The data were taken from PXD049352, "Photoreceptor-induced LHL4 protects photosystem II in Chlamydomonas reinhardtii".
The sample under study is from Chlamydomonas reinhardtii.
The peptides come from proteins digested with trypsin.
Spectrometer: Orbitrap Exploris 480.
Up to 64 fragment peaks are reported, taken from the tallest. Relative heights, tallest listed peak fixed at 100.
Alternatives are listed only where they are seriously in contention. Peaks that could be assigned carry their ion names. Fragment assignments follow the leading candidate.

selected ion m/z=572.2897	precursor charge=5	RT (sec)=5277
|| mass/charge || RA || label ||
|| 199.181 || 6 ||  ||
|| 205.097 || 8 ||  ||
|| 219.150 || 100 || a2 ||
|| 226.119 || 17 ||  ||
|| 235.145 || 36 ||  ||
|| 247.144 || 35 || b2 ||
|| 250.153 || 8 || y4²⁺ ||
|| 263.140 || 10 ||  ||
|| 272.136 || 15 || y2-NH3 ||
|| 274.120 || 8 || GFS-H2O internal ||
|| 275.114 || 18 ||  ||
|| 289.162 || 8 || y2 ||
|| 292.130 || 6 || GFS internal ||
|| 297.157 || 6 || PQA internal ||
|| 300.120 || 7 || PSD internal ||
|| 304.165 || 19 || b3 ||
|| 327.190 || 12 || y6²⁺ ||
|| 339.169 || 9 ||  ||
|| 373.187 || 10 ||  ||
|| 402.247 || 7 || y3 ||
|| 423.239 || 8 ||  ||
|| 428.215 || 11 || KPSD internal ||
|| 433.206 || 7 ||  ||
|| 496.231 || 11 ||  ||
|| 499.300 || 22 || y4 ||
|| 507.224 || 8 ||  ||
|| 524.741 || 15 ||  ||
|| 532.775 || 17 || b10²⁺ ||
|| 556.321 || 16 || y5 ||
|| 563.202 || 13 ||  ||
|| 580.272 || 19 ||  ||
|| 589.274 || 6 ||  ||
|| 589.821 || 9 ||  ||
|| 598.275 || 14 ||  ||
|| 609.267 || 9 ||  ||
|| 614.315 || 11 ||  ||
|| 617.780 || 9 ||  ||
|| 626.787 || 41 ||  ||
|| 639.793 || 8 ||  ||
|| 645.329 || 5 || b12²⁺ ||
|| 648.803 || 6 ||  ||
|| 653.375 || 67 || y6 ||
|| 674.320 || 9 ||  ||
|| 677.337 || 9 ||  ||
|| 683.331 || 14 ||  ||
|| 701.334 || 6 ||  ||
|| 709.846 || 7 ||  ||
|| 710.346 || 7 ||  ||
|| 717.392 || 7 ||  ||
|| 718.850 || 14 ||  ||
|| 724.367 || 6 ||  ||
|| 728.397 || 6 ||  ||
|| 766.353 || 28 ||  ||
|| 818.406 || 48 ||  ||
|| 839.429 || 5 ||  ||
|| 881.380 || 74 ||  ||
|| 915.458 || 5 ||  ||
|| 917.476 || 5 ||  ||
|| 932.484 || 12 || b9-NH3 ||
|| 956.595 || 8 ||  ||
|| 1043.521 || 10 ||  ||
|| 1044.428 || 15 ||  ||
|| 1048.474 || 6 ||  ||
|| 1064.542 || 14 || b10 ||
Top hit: FVGFSVKPSDPQAITFTATADPGPLNR, carrying an aluminium ion in place of three protons (+23.958 Da) at an undetermined site (40%); else something unlisted (60%)